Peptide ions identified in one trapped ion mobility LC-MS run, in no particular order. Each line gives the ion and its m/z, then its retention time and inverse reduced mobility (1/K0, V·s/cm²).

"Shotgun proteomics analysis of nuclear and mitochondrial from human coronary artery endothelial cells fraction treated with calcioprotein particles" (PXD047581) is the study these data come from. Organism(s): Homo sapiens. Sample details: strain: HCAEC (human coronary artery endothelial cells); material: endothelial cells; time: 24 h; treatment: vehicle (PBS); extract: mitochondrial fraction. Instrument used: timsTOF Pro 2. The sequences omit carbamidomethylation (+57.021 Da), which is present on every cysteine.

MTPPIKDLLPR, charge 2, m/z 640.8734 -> 1/K0 0.967, RT 31.5 min
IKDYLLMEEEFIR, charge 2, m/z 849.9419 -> 1/K0 1.089, RT 41.4 min
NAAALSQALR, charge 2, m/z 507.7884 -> 1/K0 0.797, RT 16.3 min
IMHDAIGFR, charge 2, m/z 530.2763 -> 1/K0 0.842, RT 16.3 min
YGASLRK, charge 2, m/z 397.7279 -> 1/K0 0.759, RT 7.2 min
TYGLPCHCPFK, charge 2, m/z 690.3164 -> 1/K0 0.965, RT 19.2 min
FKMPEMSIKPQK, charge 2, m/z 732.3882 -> 1/K0 1.006, RT 21.6 min
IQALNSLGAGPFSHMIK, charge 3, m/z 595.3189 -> 1/K0 0.784, RT 38.5 min
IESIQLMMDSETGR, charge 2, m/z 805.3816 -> 1/K0 1.026, RT 34.2 min
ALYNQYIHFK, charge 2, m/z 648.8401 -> 1/K0 0.967, RT 26.3 min
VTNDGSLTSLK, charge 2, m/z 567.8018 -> 1/K0 0.903, RT 14.6 min
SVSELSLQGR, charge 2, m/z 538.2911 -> 1/K0 0.849, RT 16.8 min
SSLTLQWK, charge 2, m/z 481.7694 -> 1/K0 0.810, RT 25.1 min
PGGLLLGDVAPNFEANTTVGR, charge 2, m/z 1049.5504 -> 1/K0 1.192, RT 44.3 min
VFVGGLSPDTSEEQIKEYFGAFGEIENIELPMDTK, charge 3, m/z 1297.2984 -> 1/K0 1.173, RT 52.3 min
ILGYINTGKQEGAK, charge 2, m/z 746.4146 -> 1/K0 0.991, RT 15.0 min
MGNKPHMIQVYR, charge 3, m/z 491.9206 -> 1/K0 0.823, RT 12.0 min
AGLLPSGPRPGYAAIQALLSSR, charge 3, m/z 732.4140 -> 1/K0 0.909, RT 46.2 min
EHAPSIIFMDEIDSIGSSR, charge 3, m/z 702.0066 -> 1/K0 0.886, RT 44.3 min
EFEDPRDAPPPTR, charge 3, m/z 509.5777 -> 1/K0 0.822, RT 13.6 min
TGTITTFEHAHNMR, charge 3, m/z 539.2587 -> 1/K0 0.812, RT 12.1 min
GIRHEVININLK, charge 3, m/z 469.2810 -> 1/K0 0.799, RT 18.3 min
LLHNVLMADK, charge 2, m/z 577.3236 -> 1/K0 0.903, RT 18.4 min
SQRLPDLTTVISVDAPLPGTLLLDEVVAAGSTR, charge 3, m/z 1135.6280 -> 1/K0 1.131, RT 53.6 min
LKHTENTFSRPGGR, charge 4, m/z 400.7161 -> 1/K0 0.770, RT 7.4 min
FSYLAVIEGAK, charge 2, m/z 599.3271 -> 1/K0 0.897, RT 39.3 min
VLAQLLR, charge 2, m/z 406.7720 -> 1/K0 0.767, RT 23.6 min
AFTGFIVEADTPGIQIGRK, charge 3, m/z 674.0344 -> 1/K0 0.940, RT 39.9 min
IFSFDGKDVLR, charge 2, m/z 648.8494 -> 1/K0 0.999, RT 31.1 min
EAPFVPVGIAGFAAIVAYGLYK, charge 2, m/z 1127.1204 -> 1/K0 1.305, RT 54.5 min
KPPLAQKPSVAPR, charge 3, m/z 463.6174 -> 1/K0 0.829, RT 8.9 min
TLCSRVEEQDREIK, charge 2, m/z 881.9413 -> 1/K0 1.097, RT 26.7 min
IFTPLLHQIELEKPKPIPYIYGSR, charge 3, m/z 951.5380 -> 1/K0 1.098, RT 42.7 min
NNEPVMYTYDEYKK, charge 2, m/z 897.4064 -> 1/K0 1.090, RT 18.5 min
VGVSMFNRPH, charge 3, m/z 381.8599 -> 1/K0 0.714, RT 16.4 min